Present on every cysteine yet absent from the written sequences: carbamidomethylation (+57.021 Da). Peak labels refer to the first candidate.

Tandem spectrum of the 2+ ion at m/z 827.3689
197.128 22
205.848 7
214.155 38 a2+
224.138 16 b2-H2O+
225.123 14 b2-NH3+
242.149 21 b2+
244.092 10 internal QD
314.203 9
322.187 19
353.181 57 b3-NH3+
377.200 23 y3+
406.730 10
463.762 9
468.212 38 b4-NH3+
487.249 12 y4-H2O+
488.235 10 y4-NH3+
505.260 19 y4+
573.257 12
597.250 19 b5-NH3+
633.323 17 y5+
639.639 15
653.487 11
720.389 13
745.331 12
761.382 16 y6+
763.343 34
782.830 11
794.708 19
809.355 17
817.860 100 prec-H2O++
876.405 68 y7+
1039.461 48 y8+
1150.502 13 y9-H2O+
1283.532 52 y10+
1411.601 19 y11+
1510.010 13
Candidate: QLQDEYDQQQTEK at M+1 (moderate, 80%); Q[Deamidated]LQDEYDQQQTEK (very low, 5%)
From protein: Rabenosyn-5 (RBSN, Q9H1K0)
Location: 491-503
Taxon: Homo sapiens
Neutral mass: 1652.723 Da (M+1 peak)

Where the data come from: Species: Homo sapiens. Recorded for this sample: material: cell lysate tryptic digest; method: 1D RP UHPLC-MS/MS, 240 min gradient. Proteins were proteolysed with trypsin. Fragmentation technique: HCD.